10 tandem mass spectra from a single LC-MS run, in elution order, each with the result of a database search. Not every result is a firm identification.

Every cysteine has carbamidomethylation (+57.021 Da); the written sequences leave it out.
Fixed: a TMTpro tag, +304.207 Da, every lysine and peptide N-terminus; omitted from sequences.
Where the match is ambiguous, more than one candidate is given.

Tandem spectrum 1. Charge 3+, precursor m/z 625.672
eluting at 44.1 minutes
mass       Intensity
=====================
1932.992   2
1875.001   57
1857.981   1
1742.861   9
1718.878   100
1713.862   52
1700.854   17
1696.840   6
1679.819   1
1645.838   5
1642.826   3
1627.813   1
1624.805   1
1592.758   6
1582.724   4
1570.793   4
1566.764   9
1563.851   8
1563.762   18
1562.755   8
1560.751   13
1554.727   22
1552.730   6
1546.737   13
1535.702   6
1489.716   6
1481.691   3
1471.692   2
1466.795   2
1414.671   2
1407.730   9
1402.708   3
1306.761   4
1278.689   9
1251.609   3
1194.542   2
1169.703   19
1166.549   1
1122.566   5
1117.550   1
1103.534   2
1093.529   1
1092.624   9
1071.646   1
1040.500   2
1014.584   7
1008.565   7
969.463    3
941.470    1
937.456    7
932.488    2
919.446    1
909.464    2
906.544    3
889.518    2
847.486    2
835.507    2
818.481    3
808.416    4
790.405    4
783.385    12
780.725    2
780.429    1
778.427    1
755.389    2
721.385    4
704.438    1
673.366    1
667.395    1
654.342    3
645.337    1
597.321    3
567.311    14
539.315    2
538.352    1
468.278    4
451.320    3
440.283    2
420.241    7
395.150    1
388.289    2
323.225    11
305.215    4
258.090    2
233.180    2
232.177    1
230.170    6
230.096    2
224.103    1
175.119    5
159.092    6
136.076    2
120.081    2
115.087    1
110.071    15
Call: YEGEWANNKR
Assignment confidence: probable, 90%
Marked peaks:
175.119	y1 +R
835.507	y4 +NNK
906.544	y5 +A
1092.624	y6 +W
1278.689	y8 +GE
1407.730	y9 +E
468.278	b1 +Y
597.321	b2 +E
654.342	b3 +G
783.385	b4 +E
969.463	b5 +W
1040.500	b6 +A
704.438	y3-17
818.481	y4-17
889.518	y5-17
440.283	a1
755.389	a4
941.470	a5
1875.001	precursor
136.076	Y immonium
159.092	W immonium
305.215	intact tag

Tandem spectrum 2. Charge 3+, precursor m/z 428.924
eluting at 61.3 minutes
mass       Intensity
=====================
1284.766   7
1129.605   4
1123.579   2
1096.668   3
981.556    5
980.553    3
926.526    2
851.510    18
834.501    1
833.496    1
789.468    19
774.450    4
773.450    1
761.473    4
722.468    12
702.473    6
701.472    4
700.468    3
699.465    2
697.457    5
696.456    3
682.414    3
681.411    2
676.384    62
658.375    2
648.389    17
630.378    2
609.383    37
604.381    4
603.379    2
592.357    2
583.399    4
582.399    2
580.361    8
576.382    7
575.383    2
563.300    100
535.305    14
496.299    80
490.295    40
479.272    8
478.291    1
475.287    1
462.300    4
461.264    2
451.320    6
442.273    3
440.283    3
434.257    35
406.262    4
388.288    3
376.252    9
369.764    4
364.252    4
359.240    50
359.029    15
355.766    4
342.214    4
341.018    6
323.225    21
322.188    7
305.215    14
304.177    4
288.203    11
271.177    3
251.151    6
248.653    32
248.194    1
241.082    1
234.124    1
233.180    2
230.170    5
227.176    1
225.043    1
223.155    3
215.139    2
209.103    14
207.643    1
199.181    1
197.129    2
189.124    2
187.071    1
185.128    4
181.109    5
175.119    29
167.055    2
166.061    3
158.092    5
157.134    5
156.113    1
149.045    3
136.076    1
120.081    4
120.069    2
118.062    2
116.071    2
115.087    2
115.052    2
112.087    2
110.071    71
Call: EELLHALR
Assignment confidence: secure, 99%
Marked peaks:
175.119	y1 +R
288.203	y2 +L
359.240	y3 +A
496.299	y4 +H
248.653	y4^2
609.383	y5 +L
722.468	y6 +L
851.510	y7 +E
434.257	b1 +E
563.300	b2 +E
676.384	b3 +L
789.468	b4 +L
926.526	b5 +H
158.092	y1-17
271.177	y2-17
342.214	y3-17
478.291	y4-18
479.272	y4-17
592.357	y5-17
833.496	y7-18
658.375	b3-18
406.262	a1
535.305	a2
648.389	a3
761.473	a4
1284.766	precursor
157.134	AL-28 internal
181.109	HA-28 internal
185.128	AL internal
199.181	LL-28 internal
209.103	HA internal
223.155	LH-28 internal
227.176	LL internal
251.151	LH internal
322.188	LHA internal
110.071	H immonium
112.087	R-17 immonium
305.215	intact tag
834.501	y7-18+i

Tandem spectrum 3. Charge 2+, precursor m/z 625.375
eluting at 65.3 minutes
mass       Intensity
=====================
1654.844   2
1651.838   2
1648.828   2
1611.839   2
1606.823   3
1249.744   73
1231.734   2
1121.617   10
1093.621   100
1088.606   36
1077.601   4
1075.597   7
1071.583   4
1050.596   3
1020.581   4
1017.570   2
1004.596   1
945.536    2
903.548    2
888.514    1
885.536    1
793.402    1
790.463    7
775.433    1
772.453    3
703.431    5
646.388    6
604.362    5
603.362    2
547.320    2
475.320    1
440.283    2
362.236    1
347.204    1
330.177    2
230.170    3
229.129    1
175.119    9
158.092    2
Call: GLEVSITAR
Assignment confidence: secure, 99%
Marked peaks:
175.119	y1 +R
347.204	y3 +TA
547.320	y5 +SI
646.388	y6 +V
775.433	y7 +E
888.514	y8 +L
362.236	b1 +G
475.320	b2 +L
604.362	b3 +E
703.431	b4 +V
790.463	b5 +S
903.548	b6 +I
1004.596	b7 +T
158.092	y1-17
229.129	y2-17
330.177	y3-17
772.453	b5-18
885.536	b6-18
1249.744	precursor

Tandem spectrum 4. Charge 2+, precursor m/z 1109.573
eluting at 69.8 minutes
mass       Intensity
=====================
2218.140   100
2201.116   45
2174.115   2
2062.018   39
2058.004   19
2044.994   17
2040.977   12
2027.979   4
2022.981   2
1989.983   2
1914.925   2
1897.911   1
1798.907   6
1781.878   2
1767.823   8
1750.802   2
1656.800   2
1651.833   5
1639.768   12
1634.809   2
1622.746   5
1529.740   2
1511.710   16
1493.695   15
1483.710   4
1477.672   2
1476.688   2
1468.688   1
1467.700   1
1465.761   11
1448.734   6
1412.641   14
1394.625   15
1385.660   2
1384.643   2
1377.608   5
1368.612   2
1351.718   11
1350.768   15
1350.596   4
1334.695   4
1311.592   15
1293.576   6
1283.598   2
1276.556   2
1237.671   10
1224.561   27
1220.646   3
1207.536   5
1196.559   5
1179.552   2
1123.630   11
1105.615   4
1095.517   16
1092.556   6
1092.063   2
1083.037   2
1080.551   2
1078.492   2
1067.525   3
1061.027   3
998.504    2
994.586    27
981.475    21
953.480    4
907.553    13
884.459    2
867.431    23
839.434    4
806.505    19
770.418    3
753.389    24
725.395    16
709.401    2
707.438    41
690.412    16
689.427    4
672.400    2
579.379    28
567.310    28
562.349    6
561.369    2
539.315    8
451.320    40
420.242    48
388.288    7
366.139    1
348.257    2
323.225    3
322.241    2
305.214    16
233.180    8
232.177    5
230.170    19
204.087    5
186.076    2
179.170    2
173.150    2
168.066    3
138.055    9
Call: DFWNNNESTVQQK
Assignment confidence: secure, 99%
Marked peaks:
451.320	y1 +K
579.379	y2 +Q
707.438	y3 +Q
806.505	y4 +V
907.553	y5 +T
994.586	y6 +S
1123.630	y7 +E
1237.671	y8 +N
1351.718	y9 +N
1465.761	y10 +N
1651.833	y11 +W
1798.907	y12 +F
420.242	b1 +D
567.310	b2 +F
753.389	b3 +W
867.431	b4 +N
981.475	b5 +N
1095.517	b6 +N
1224.561	b7 +E
1311.592	b8 +S
1412.641	b9 +T
1511.710	b10 +V
1639.768	b11 +Q
1767.823	b12 +Q
561.369	y2-18
562.349	y2-17
689.427	y3-18
690.412	y3-17
1105.615	y7-18
1220.646	y8-17
1334.695	y9-17
1448.734	y10-17
1634.809	y11-17
1781.878	y12-17
1078.492	b6-17
1207.536	b7-17
1293.576	b8-18
1394.625	b9-18
1493.695	b10-18
1622.746	b11-17
1750.802	b12-17
539.315	a2
725.395	a3
839.434	a4
953.480	a5
1067.525	a6
1196.559	a7
1283.598	a8
1384.643	a9
1483.710	a10
2218.140	precursor
305.214	intact tag

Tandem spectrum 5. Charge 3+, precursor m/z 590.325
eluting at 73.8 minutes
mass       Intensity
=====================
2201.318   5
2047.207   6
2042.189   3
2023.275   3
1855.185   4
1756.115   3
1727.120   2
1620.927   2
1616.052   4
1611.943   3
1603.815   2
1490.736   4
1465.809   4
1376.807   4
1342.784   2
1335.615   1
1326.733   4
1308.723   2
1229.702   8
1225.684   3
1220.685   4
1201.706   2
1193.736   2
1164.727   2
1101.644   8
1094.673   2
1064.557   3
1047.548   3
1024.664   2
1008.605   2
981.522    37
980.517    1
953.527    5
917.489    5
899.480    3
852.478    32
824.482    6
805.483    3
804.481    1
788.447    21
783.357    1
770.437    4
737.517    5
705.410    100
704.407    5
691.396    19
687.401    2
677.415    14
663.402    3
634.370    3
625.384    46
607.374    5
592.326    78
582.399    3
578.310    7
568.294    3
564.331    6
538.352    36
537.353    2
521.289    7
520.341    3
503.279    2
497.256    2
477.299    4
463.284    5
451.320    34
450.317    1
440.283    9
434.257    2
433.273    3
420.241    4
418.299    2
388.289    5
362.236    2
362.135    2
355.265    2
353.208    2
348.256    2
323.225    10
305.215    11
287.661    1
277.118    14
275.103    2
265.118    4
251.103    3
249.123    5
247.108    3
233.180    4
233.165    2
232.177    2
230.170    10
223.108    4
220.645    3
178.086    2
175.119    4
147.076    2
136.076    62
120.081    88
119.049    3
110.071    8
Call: GTEIFEYSSK
Assignment confidence: secure, 99%
Marked peaks:
451.320	y1 +K
538.352	y2 +S
625.384	y3 +S
788.447	y4 +Y
917.489	y5 +E
1064.557	y6 +F
362.236	b1 +G
463.284	b2 +T
592.326	b3 +E
705.410	b4 +I
852.478	b5 +F
981.522	b6 +E
520.341	y2-18
607.374	y3-18
770.437	y4-18
899.480	y5-18
687.401	b4-18
564.331	a3
677.415	a4
824.482	a5
953.527	a6
223.108	YS-28 internal
249.123	FE-28 internal
251.103	YS internal
277.118	FE internal
120.081	F immonium
136.076	Y immonium
305.215	intact tag

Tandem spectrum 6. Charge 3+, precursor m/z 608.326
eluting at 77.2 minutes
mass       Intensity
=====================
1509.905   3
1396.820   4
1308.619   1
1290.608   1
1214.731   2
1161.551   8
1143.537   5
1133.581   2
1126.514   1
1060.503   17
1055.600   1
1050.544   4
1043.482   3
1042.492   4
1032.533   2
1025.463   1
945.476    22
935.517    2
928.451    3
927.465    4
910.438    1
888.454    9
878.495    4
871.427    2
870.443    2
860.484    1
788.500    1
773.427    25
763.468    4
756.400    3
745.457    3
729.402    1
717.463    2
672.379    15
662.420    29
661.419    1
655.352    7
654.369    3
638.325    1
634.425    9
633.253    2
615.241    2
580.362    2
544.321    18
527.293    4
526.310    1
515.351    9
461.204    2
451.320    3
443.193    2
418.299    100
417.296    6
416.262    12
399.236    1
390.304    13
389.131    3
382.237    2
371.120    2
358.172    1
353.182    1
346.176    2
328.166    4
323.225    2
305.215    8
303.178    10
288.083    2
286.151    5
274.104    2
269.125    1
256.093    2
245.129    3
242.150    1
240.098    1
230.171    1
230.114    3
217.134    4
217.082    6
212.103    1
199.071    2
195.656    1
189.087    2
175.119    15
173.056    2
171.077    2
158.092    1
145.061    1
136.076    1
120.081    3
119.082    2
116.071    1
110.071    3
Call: LPFTDGDTQQLQR
Assignment confidence: secure, 99%
Marked peaks:
175.119	y1 +R
303.178	y2 +Q
416.262	y3 +L
544.321	y4 +Q
672.379	y5 +Q
773.427	y6 +T
888.454	y7 +D
945.476	y8 +G
1060.503	y9 +D
1161.551	y10 +T
1308.619	y11 +F
418.299	b1 +L
515.351	b2 +P
662.420	b3 +F
763.468	b4 +T
878.495	b5 +D
935.517	b6 +G
1050.544	b7 +D
158.092	y1-17
286.151	y2-17
399.236	y3-17
526.310	y4-18
527.293	y4-17
655.352	y5-17
756.400	y6-17
870.443	y7-18
871.427	y7-17
927.465	y8-18
928.451	y8-17
1042.492	y9-18
1043.482	y9-17
1143.537	y10-18
1290.608	y11-18
745.457	b4-18
860.484	b5-18
1032.533	b7-18
1133.581	b8-18
390.304	a1
634.425	a3
145.061	DG-28 internal
173.056	DG internal
189.087	TD-28 internal
199.071	TD-18 internal
212.103	TQ-18 internal
217.082	TD internal
217.134	PF-28 internal
230.114	TQ internal
242.150	QL internal
245.129	PF internal
256.093	TDG-18 internal
274.104	TDG internal
288.083	DGD internal
328.166	PFT-18 internal
346.176	PFT internal
358.172	TQQ internal
389.131	TDGD internal
461.204	PFTD internal
633.253	PFTDGD internal
120.081	F immonium
305.215	intact tag

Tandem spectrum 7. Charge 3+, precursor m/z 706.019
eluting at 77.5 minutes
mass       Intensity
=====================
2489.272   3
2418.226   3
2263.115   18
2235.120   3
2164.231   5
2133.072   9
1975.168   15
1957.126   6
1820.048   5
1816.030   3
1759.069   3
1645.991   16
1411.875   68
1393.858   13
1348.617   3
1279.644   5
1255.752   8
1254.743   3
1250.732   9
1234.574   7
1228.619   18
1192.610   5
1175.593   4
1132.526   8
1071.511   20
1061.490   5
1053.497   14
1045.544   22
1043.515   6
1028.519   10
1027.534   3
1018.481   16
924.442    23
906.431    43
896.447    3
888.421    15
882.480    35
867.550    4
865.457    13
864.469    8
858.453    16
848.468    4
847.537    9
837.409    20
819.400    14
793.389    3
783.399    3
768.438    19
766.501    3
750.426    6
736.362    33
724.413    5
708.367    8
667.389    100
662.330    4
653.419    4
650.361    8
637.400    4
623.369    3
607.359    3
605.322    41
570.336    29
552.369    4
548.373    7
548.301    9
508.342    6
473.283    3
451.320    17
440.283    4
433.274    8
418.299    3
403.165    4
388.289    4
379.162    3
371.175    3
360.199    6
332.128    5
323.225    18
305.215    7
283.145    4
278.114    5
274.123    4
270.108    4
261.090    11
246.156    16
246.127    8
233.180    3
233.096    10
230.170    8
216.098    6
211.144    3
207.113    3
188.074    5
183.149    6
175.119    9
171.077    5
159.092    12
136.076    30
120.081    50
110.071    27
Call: QDGMTSFYNTPPLGQR
Assignment confidence: secure, 99%
Marked peaks:
175.119	y1 +R
360.199	y3 +GQ
473.283	y4 +L
570.336	y5 +P
667.389	y6 +P
768.438	y7 +T
882.480	y8 +N
1045.544	y9 +Y
1192.610	y10 +F
1279.644	y11 +S
433.274	b1 +Q
548.301	b2 +D
605.322	b3 +G
736.362	b4 +M
837.409	b5 +T
924.442	b6 +S
1071.511	b7 +F
1234.574	b8 +Y
1348.617	b9 +N
650.361	y6-17
750.426	y7-18
864.469	y8-18
865.457	y8-17
1027.534	y9-18
1028.519	y9-17
1175.593	y10-17
819.400	b5-18
906.431	b6-18
1053.497	b7-18
708.367	a4
896.447	a6
1043.515	a7
183.149	PL-28 internal
211.144	PL internal
216.098	NT internal
233.096	MT internal
278.114	YN internal
379.162	YNT internal
120.081	F immonium
136.076	Y immonium
305.215	intact tag

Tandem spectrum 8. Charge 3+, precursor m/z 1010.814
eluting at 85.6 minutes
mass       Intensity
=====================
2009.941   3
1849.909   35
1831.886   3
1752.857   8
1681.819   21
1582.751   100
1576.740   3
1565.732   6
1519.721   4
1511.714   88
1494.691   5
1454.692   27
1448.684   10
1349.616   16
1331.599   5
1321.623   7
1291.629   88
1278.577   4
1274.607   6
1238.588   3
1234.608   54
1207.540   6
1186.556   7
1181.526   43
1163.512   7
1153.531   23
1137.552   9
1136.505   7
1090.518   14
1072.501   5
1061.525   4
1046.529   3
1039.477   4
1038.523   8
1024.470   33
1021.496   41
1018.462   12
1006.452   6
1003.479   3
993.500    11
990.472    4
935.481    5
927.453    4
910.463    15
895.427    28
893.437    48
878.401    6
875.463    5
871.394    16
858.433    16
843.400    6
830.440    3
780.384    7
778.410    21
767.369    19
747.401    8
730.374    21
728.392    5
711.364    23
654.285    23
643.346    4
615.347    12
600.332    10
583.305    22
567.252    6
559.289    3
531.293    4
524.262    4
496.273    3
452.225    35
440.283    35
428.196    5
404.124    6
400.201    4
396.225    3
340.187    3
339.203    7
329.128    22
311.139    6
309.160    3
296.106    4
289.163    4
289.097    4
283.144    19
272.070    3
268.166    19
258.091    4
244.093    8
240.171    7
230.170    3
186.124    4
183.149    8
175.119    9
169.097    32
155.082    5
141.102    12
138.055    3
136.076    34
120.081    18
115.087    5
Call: YFYDQCPAVAGYGPIEQLSDYNR
Assignment confidence: secure, 99%
Marked peaks:
175.119	y1 +R
289.163	y2 +N
452.225	y3 +Y
567.252	y4 +D
654.285	y5 +S
767.369	y6 +L
895.427	y7 +Q
1024.470	y8 +E
1137.552	y9 +I
1234.608	y10 +P
1291.629	y11 +G
1454.692	y12 +Y
1511.714	y13 +G
1582.751	y14 +A
1681.819	y15 +V
1752.857	y16 +A
1849.909	y17 +P
2009.941	y18 +C
615.347	b2 +YF
778.410	b3 +Y
893.437	b4 +D
1021.496	b5 +Q
1181.526	b6 +C
1278.577	b7 +P
1349.616	b8 +A
1448.684	b9 +V
1519.721	b10 +A
1576.740	b11 +G
878.401	y7-17
1006.452	y8-18
1274.607	y11-17
1494.691	y13-17
1565.732	y14-17
1831.886	y17-18
1003.479	b5-18
1163.512	b6-18
1331.599	b8-18
440.283	a1
993.500	a5
1153.531	a6
1321.623	a8
141.102	PA-28 internal
155.082	GP internal
169.097	PA internal
244.093	DQ internal
258.091	CP internal
268.166	PAV internal
283.144	FY-28 internal
289.097	QC internal
311.139	FY internal
329.128	CPA internal
339.203	PAVA internal
340.187	PIE internal
396.225	PAVAG internal
404.124	DQC internal
428.196	CPAV internal
559.289	PAVAGY internal
120.081	F immonium
136.076	Y immonium

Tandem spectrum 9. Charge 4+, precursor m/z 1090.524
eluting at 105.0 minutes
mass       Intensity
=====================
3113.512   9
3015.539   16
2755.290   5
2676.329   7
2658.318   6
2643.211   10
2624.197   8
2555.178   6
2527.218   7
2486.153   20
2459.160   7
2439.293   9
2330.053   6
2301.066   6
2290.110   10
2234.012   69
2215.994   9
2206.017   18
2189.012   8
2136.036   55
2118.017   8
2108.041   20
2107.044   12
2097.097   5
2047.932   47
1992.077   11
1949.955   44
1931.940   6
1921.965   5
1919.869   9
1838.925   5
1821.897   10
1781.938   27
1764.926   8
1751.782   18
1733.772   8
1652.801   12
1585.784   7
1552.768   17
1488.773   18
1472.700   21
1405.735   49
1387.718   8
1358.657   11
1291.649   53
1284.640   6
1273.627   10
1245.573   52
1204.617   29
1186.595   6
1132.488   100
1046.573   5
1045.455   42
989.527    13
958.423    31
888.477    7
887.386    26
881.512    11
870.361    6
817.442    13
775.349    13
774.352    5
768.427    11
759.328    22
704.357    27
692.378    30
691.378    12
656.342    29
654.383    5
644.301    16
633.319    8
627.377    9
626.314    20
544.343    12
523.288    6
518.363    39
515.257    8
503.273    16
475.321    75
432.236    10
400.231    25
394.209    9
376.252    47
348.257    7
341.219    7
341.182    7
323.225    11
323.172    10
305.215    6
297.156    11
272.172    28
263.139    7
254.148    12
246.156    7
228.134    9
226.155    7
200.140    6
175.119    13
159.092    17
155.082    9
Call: TES(+79.97)IEEHATPNSAPAQWPGVSSLINLLSSAQDEDQPR
Assignment confidence: uncertain, 60%
Lower-ranked matches: T(+79.97)ESIEEHATPNSAPAQWPGVSSLINLLSSAQDEDQPR, outside chance, 35%
Same sequence; the site is what is uncertain.
Marked peaks (first sequence):
175.119	y1 +R
272.172	y2 +P
400.231	y3 +Q
515.257	y4 +D
644.301	y5 +E
759.328	y6 +D
887.386	y7 +Q
958.423	y8 +A
1045.455	y9 +S
1132.488	y10 +S
1245.573	y11 +L
1358.657	y12 +L
1472.700	y13 +N
1585.784	y14 +I
1751.782	b13
1919.869	b15 +PA
2047.932	b16 +Q
2234.012	b17 +W
870.361	y7-17
1284.640	b9-98
1733.772	b13-18
1821.897	b15-98
1949.955	b16-98
2136.036	b17-98
2215.994	b17-18
2290.110	b19-98
2643.211	b22-18
2676.329	b23-98
2206.017	a17
155.082	PG internal
200.140	IN-28 internal
228.134	IN internal
254.148	PGV internal
297.156	PAQ internal
341.182	PGVS internal
341.219	LIN internal
159.092	W immonium
305.215	intact tag

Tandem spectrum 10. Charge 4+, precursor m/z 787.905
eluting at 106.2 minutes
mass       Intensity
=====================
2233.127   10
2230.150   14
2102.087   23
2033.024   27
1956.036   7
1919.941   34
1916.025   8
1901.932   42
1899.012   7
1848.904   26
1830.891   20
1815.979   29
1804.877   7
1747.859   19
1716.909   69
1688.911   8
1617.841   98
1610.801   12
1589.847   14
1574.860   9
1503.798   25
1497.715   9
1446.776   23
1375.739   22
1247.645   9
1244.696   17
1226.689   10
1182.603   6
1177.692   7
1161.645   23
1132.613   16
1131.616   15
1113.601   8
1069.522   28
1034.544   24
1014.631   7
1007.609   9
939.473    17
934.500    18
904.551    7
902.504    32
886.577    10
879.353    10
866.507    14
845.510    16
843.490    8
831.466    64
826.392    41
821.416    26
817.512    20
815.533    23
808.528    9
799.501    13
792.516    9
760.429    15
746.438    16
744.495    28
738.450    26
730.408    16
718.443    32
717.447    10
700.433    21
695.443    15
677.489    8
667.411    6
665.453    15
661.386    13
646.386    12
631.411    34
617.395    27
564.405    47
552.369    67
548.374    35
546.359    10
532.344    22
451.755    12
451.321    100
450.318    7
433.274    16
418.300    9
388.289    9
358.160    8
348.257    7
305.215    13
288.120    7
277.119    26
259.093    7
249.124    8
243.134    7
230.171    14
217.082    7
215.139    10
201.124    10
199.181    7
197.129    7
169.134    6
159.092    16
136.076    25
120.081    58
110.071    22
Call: QLATVSEQPFGNGFEEMIQWTK
Assignment confidence: probable, 85%
Marked peaks:
451.321	y1 +K
552.369	y2 +T
738.450	y3 +W
866.507	y4 +Q
433.274	b1 +Q
546.359	b2 +L
617.395	b3 +A
718.443	b4 +T
817.512	b5 +V
904.551	b6 +S
1161.645	b8 +EQ
700.433	b4-18
799.501	b5-18
120.081	F immonium
159.092	W immonium
305.215	intact tag

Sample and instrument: Species of origin: Rattus norvegicus. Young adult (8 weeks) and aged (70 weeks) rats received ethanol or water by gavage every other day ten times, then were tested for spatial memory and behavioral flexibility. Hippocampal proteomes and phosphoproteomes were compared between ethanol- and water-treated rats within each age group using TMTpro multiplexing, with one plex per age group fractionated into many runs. Conditions of this sample: material: hippocampus; time: young adult (8 weeks old at start); tmt mix: ethanol gavage and water gavage rats; fraction: 2. Enzymatic digestion was performed using trypsin. Data acquired on Q Exactive HF.